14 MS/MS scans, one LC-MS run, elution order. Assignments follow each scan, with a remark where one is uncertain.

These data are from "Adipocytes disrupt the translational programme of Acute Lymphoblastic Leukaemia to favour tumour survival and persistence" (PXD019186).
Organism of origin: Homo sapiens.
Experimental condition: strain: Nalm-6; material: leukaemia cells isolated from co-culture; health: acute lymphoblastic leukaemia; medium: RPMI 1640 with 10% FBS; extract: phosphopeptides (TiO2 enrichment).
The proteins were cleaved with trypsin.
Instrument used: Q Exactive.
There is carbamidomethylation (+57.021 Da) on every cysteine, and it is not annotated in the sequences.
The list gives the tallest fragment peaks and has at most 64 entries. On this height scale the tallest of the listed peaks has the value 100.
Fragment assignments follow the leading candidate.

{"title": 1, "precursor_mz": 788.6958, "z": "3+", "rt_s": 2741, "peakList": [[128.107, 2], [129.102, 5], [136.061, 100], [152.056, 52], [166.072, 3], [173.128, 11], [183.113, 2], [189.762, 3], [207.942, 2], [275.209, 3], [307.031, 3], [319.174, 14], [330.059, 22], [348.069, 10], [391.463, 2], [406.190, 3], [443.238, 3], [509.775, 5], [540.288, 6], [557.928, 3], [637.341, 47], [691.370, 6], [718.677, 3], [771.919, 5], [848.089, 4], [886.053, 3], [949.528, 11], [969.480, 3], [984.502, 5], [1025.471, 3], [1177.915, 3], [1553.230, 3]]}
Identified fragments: 443.238 = y(4) | 540.288 = y(5) | 637.341 = y(6) | 319.174 = y(6)++ | 949.528 = y(9) | 509.775 = y(10)-H3PO4++ | 183.113 = b(2)-H2O | 173.128 = a(2)
Top candidate: VTENGGS[+79.9663]PQGIKS[+79.9663]PSKPPGPNR
How sure: 0.35
Close rivals: VT[+79.9663]ENGGSPQGIKS[+79.9663]PSKPPGPNR (0.25)
Too few site-determining ions to place the modification firmly.

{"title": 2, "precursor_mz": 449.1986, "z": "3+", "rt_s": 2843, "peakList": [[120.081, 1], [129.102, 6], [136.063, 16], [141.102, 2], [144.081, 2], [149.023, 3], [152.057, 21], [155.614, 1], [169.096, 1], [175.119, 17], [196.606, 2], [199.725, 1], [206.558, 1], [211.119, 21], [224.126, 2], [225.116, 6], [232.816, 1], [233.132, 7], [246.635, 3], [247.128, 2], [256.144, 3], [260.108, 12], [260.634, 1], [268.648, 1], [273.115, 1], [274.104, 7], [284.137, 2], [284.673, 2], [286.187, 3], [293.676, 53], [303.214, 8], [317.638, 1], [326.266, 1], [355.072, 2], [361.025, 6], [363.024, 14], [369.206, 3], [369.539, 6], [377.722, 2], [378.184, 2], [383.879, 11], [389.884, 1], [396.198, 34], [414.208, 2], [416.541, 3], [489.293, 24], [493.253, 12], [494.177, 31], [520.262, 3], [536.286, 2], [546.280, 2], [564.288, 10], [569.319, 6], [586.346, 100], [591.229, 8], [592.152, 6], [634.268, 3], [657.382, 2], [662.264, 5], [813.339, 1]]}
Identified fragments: 175.119 = y(1) | 303.214 = y(2) | 489.293 = y(3) | 586.346 = y(4) | 293.676 = y(4)++ | 657.382 = y(5) | 377.722 = y(6)++ | 592.152 = b(4) | 286.187 = y(2)-NH3 | 569.319 = y(4)-NH3 | 369.206 = y(6)-NH3++ | 494.177 = b(4)-H3PO4 | 591.229 = b(5)-H3PO4 | 662.264 = b(6)-H3PO4 | 416.541 = precursor-H3PO4+++ | 141.102 = internal PA-CO | 169.096 = internal PA | 256.144 = internal PW-CO | 284.137 = internal PW
Top candidate: S[+79.9663]RTS[+79.9663]PAPWKR
How sure: 0.65
Close rivals: SRT[+79.9663]S[+79.9663]PAPWKR (0.20); S[+79.9663]RT[+79.9663]SPAPWKR (0.10)
Too few site-determining ions to place the modification firmly.

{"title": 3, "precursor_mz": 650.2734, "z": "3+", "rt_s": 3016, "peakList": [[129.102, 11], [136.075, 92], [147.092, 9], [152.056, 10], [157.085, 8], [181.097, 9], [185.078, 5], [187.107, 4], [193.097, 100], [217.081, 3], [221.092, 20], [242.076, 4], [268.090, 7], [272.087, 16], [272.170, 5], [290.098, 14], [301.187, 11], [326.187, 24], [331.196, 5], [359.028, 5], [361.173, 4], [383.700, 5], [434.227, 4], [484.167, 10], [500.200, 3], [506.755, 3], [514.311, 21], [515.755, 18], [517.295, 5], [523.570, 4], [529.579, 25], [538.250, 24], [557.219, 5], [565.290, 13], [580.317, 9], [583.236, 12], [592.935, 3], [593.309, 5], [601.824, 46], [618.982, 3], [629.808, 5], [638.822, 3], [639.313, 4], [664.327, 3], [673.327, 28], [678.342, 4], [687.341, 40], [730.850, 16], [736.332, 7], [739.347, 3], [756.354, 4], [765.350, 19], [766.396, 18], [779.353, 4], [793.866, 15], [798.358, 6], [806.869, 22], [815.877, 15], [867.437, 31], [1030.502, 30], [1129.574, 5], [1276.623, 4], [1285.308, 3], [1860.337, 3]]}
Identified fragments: 301.187 = y(3) | 514.311 = y(5) | 326.187 = y(6)++ | 766.396 = y(7) | 383.700 = y(7)++ | 867.437 = y(8) | 434.227 = y(8)++ | 1030.502 = y(9) | 515.755 = y(9)++ | 1129.574 = y(10) | 565.290 = y(10)++ | 629.808 = y(11)++ | 673.327 = y(12)++ | 730.850 = y(13)++ | 221.092 = b(2) | 129.102 = y(1)-H2O | 187.107 = y(2)-NH3 | 506.755 = y(9)-H2O++ | 664.327 = y(12)-H2O++ | 765.350 = y(14)-H3PO4++ | 815.877 = y(15)-H3PO4++ | 193.097 = a(2) | 217.081 = internal SE | 136.075 = imm. Y
Top candidate: GYTS[+79.9663]DSEVYTDHGRPGK
How sure: 0.95
Close rivals: none
Chemical formula: C79H118N23O33P
Precursor mass error: -0.8 ppm
Matched intensity: 57%

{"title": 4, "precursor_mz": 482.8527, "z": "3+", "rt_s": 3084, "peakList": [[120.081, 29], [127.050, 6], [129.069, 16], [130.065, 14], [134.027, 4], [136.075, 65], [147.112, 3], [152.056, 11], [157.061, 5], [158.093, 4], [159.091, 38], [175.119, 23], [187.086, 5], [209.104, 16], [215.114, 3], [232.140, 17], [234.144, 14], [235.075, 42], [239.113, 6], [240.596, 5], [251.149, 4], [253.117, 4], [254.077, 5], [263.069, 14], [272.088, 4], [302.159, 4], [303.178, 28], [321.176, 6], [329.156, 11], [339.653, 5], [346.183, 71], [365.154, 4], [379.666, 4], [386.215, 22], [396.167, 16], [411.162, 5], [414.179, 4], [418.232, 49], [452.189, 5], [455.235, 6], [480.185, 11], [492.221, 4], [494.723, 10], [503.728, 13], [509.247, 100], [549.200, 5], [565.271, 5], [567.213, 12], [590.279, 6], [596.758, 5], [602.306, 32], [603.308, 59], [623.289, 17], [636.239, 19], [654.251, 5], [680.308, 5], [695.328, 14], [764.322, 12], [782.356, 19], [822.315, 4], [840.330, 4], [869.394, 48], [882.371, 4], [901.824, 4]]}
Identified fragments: 175.119 = y(1) | 232.140 = y(2) | 346.183 = y(3) | 509.247 = y(4) | 695.328 = y(5) | 782.356 = y(6) | 869.394 = y(7) | 503.728 = y(8)++ | 596.758 = y(10)++ | 158.093 = y(1)-NH3 | 215.114 = y(2)-NH3 | 329.156 = y(3)-NH3 | 492.221 = y(4)-NH3 | 339.653 = y(5)-NH3++ | 494.723 = y(8)-H2O++ | 157.061 = b(2)-H3PO4 | 272.088 = b(3)-H3PO4 | 480.185 = b(5)-H3PO4 | 240.596 = b(5)-H3PO4++ | 567.213 = b(6)-H3PO4 | 654.251 = b(7)-H3PO4 | 840.330 = b(8)-H3PO4 | 209.104 = internal AH | 411.162 = internal SDAH | 136.075 = imm. Y | 159.091 = imm. W
Top candidate: S[+79.9663]SDAHSSWYNGR
How sure: 0.50
Close rivals: SS[+79.9663]DAHSSWYNGR (0.45)
Too few site-determining ions to place the modification firmly.

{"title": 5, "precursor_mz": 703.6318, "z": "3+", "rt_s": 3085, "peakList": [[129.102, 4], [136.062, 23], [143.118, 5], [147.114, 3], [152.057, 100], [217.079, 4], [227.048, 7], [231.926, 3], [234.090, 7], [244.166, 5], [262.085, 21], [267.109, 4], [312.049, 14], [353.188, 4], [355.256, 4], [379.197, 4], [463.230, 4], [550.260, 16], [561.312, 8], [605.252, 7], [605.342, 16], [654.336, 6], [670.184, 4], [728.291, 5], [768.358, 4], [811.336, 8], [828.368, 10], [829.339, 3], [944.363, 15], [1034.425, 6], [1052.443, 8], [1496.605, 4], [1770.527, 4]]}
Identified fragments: 147.114 = y(1) | 244.166 = y(2) | 728.291 = y(6) | 829.339 = y(7) | 944.363 = y(8) | 262.085 = b(2) | 811.336 = b(7) | 1052.443 = b(10) | 129.102 = y(1)-H2O | 1496.605 = y(14)-H2O | 1034.425 = b(10)-H2O | 234.090 = a(2) | 463.230 = internal PVHE | 550.260 = internal PVHES
Top candidate: TCPVHESPSGIDTSETS[+79.9663]PK
How sure: 0.60
Close rivals: TCPVHESPSGIDTS[+79.9663]ETSPK (0.15); TCPVHESPSGIDTSET[+79.9663]SPK (0.15)
Too few site-determining ions to place the modification firmly.

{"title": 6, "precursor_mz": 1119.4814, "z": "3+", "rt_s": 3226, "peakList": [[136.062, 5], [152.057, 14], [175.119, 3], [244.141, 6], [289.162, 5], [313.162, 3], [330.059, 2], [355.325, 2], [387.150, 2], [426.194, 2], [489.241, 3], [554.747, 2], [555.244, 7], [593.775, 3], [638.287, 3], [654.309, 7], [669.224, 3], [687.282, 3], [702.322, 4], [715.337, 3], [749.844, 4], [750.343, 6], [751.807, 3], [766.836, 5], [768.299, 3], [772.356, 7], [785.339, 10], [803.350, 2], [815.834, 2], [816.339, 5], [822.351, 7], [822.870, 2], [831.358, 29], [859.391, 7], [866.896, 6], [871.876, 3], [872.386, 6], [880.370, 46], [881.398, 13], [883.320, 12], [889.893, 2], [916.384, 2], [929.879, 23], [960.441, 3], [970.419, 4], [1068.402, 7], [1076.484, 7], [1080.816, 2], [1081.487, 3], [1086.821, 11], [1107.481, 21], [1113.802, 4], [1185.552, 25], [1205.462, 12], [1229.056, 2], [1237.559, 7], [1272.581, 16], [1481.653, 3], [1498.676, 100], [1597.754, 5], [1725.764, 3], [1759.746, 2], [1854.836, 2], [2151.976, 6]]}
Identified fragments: 175.119 = y(1) | 289.162 = y(2) | 489.241 = y(4) | 715.337 = y(6) | 772.356 = y(7) | 859.391 = y(8) | 960.441 = y(9) | 1185.552 = y(11) | 1272.581 = y(12) | 1498.676 = y(14) | 749.844 = y(14)++ | 1597.754 = y(15) | 2151.976 = y(20) | 1076.484 = y(20)++ | 1237.559 = y(23)++ | 244.141 = b(2) | 669.224 = b(5) | 768.299 = b(6) | 883.320 = b(7) | 1068.402 = b(9) | 1205.462 = b(10) | 687.282 = b(12)++ | 815.834 = b(14)++ | 929.879 = b(16)++ | 1481.653 = y(14)-NH3 | 1229.056 = y(23)-NH3++ | 313.162 = b(3)-H3PO4 | 785.339 = b(7)-H3PO4 | 970.419 = b(9)-H3PO4 | 1107.481 = b(10)-H3PO4 | 638.287 = b(12)-H3PO4++ | 702.322 = b(13)-H3PO4++ | 766.836 = b(14)-H3PO4++ | 831.358 = b(15)-H3PO4++ | 1086.821 = precursor-H3PO4+++ | 1113.802 = precursor-NH3+++ | 387.150 = internal QEE | 555.244 = internal PAQEE | 654.309 = internal PAQEEV | 750.343 = y(14)++ 13C
Top candidate: RSS[+79.9663]EEVDGQHPAQEEVPESPQTSGPEAENR
How sure: 0.85
Close rivals: RS[+79.9663]SEEVDGQHPAQEEVPESPQTSGPEAENR (0.15)
Too few site-determining ions to place the modification firmly.
Chemical formula: C132H207N42O59P
Precursor mass error: -0.1 ppm
Matched intensity: 73%

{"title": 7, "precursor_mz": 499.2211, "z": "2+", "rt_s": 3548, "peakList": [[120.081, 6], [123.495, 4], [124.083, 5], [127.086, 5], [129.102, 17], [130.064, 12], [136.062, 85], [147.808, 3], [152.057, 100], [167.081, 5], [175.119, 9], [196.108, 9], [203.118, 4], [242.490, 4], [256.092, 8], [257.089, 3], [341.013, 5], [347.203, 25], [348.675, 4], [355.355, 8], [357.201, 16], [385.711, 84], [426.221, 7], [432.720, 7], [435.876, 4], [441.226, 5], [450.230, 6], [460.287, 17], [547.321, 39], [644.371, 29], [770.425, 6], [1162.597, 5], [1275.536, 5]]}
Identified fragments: 175.119 = y(1) | 347.203 = y(3) | 460.287 = y(4) | 547.321 = y(5) | 644.371 = y(6) | 357.201 = y(7)-H3PO4++ | 385.711 = y(8)-H3PO4++ | 256.092 = b(3)-H3PO4 | 450.230 = precursor-H3PO4++
Top candidate: [+42.0106]-SGS[+79.9663]PSLTAR
How sure: 0.99
Close rivals: none
Chemical formula: C37H65N12O18P
Precursor mass error: -0.1 ppm
Matched intensity: 42%

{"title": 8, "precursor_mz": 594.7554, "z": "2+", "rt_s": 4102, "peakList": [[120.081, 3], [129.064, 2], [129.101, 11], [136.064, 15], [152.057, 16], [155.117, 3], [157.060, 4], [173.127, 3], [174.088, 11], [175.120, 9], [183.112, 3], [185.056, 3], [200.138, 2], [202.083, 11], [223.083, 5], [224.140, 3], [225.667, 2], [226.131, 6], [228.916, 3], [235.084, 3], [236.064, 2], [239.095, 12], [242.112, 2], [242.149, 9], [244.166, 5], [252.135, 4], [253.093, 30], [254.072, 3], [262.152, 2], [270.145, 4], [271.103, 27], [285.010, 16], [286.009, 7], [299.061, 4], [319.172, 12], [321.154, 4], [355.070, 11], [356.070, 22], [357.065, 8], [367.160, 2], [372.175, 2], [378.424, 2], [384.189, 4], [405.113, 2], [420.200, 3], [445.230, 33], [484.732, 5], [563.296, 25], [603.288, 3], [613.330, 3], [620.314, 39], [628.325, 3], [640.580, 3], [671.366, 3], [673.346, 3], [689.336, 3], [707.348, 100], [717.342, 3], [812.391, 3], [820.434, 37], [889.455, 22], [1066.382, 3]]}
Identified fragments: 175.120 = y(1) | 262.152 = y(2) | 319.172 = y(3) | 563.296 = y(5) | 620.314 = y(6) | 707.348 = y(7) | 820.434 = y(8) | 202.083 = b(2) | 603.288 = y(6)-NH3 | 689.336 = y(7)-H2O | 889.455 = y(9)-H3PO4 | 445.230 = y(9)-H3PO4++ | 185.056 = b(2)-NH3 | 271.103 = b(3)-H3PO4 | 384.189 = b(4)-H3PO4 | 174.088 = a(2) | 242.112 = internal SGP | 120.081 = imm. F
Top candidate: NSS[+79.9663]ISGPFGSR
How sure: 0.99
Close rivals: none
Chemical formula: C46H74N15O20P
Precursor mass error: -0.8 ppm
Matched intensity: 57%

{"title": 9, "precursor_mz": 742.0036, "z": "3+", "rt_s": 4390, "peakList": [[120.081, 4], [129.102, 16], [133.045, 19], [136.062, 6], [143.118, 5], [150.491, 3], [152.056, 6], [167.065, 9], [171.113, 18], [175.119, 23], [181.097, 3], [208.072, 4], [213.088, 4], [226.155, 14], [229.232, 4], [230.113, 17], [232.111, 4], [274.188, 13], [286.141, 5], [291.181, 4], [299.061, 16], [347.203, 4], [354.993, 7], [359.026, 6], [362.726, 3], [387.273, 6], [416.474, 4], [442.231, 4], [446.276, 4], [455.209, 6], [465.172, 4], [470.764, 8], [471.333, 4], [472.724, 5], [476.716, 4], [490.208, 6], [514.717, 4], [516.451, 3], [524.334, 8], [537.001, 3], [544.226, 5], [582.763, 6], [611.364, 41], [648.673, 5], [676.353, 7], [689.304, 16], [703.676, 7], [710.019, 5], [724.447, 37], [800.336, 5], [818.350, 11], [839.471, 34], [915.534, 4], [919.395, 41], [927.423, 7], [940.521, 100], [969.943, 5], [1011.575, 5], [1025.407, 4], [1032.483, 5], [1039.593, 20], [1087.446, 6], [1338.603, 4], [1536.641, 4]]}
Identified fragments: 175.119 = y(1) | 274.188 = y(2) | 387.273 = y(3) | 524.334 = y(4) | 611.364 = y(5) | 724.447 = y(6) | 362.726 = y(6)++ | 839.471 = y(7) | 940.521 = y(8) | 470.764 = y(8)++ | 1039.593 = y(9) | 226.155 = b(2) | 442.231 = b(4) | 1025.407 = b(10) | 927.423 = b(10)-H3PO4 | 1087.446 = b(11)-H3PO4 | 544.226 = b(11)-H3PO4++ | 133.045 = imm. C(cam)
Top candidate: KPTDGAS[+79.9663]SSNCVTDISHLVR
How sure: 0.35
Close rivals: KPTDGASS[+79.9663]SNCVTDISHLVR (0.30); KPTDGASSS[+79.9663]NCVTDISHLVR (0.25)
Too few site-determining ions to place the modification firmly.

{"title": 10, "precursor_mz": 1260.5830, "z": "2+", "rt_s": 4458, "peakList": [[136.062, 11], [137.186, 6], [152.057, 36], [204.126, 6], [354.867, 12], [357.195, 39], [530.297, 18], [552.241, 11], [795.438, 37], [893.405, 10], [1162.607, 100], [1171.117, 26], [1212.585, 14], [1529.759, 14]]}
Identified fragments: 530.297 = y(5) | 893.405 = y(8) | 552.241 = b(5) | 795.438 = y(8)-H3PO4 | 1529.759 = b(14)-H3PO4 | 357.195 = internal PMK
Top candidate: [-17.0265]-QSQQPMKPIS[+79.9663]PVKDPVS[+79.9663]PASQK
How sure: 0.55
Close rivals: none

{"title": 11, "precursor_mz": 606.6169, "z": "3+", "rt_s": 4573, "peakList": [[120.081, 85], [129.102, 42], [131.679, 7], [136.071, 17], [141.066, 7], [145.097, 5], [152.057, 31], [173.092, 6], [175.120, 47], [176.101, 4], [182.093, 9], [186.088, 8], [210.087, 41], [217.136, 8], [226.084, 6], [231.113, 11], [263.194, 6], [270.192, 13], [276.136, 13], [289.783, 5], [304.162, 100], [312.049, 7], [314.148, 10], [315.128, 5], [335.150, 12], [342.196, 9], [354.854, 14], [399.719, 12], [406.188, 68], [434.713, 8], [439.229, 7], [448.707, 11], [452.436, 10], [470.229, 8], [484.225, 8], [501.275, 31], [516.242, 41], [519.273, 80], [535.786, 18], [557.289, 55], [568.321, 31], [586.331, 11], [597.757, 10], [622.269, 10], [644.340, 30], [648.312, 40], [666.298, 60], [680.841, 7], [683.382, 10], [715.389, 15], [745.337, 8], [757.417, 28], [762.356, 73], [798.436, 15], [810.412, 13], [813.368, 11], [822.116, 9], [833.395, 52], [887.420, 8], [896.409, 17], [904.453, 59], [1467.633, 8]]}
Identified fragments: 175.120 = y(1) | 335.150 = y(2) | 406.188 = y(3) | 519.273 = y(4) | 648.312 = y(5) | 762.356 = y(6) | 833.395 = y(7) | 270.192 = b(2) | 666.298 = b(5) | 813.368 = b(6) | 745.337 = y(6)-NH3 | 568.321 = b(5)-H3PO4 | 715.389 = b(6)-H3PO4 | 896.409 = b(7)-H2O | 448.707 = b(7)-H2O++ | 484.225 = b(8)-H2O++ | 145.097 = internal TA-CO | 173.092 = internal TA | 186.088 = internal AN | 276.136 = internal QF | 315.128 = internal ANE | 120.081 = imm. F
Top candidate: RLS[+79.9663]TQFTAANELACR
How sure: 0.70
Close rivals: RLST[+79.9663]QFTAANELACR (0.25)
Too few site-determining ions to place the modification firmly.

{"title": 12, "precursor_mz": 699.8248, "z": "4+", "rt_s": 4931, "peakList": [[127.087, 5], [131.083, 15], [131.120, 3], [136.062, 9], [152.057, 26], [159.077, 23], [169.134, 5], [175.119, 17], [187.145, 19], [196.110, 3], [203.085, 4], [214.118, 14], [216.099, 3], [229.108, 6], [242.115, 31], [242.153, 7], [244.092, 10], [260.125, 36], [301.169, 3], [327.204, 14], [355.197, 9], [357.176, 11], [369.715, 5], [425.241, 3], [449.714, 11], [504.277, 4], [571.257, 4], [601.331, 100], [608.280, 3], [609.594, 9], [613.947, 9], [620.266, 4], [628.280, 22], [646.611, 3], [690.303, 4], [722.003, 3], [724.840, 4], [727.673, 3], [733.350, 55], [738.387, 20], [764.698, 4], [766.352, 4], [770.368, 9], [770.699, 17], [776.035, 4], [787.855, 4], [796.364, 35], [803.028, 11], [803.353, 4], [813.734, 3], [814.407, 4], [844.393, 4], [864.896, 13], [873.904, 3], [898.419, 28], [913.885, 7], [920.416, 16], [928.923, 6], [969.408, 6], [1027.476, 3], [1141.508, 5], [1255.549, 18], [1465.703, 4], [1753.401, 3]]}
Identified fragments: 175.119 = y(1) | 504.277 = y(4) | 601.331 = y(5) | 301.169 = y(5)++ | 738.387 = y(6) | 898.419 = y(7) | 449.714 = y(7)++ | 1141.508 = y(9) | 571.257 = y(9)++ | 1255.549 = y(10) | 628.280 = y(10)++ | 733.350 = y(12)++ | 913.885 = y(15)++ | 609.594 = y(15)+++ | 727.673 = y(18)+++ | 159.077 = b(2) | 260.125 = b(3) | 724.840 = y(12)-NH3++ | 796.364 = y(14)-H3PO4++ | 864.896 = y(15)-H3PO4++ | 928.923 = y(16)-H3PO4++ | 969.408 = y(16)-NH3++ | 242.115 = b(3)-H2O | 355.197 = b(4)-H2O | 131.083 = a(2) | 216.099 = internal QD-CO | 242.153 = internal LQ | 244.092 = internal QD | 357.176 = internal LQD
Top candidate: TGTLQDLIQHGS[+79.9663]PINNECHPSLER
How sure: 0.99
Close rivals: none
Chemical formula: C113H183N36O43PS
Precursor mass error: +0.1 ppm
Matched intensity: 68%

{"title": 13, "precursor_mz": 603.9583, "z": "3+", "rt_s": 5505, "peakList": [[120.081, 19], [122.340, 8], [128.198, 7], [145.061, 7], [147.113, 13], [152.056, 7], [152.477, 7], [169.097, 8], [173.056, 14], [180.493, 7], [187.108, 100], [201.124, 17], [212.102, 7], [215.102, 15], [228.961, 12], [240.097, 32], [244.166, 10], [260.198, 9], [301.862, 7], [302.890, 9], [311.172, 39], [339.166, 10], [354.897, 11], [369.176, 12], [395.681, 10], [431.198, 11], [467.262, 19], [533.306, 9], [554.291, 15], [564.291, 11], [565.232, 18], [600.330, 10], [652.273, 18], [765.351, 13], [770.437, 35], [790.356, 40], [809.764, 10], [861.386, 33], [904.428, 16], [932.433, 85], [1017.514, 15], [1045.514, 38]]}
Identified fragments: 147.113 = y(1) | 244.166 = y(2) | 565.232 = y(5) | 652.273 = y(6) | 765.351 = y(7) | 790.356 = b(6) | 395.681 = b(6)++ | 861.386 = b(7) | 431.198 = b(7)++ | 932.433 = b(8) | 1045.514 = b(9) | 467.262 = y(5)-H3PO4 | 554.291 = y(6)-H3PO4 | 904.428 = a(8) | 1017.514 = a(9) | 201.124 = internal LS | 120.081 = imm. F
Top candidate: RPMEFEAALLSPGS[+79.9663]PK
How sure: 0.98
Close rivals: none
Chemical formula: C77H125N20O26PS
Precursor mass error: -0.1 ppm
Matched intensity: 49%

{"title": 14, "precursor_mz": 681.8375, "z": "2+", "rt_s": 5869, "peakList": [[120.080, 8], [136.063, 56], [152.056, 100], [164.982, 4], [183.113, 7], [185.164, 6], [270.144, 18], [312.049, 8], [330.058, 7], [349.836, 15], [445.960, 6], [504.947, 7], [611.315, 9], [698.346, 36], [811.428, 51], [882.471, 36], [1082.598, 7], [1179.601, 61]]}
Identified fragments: 611.315 = y(5) | 698.346 = y(6) | 811.428 = y(7) | 882.471 = y(8) | 1082.598 = y(10) | 183.113 = b(2)-H3PO4 | 270.144 = b(3)-H3PO4 | 120.080 = imm. F
Top candidate: LS[+79.9663]SLALSSFTTR
How sure: 0.90
Close rivals: LSS[+79.9663]LALSSFTTR (0.05)
Too few site-determining ions to place the modification firmly.
Chemical formula: C56H96N15O22P
Precursor mass error: +0.9 ppm
Matched intensity: 39%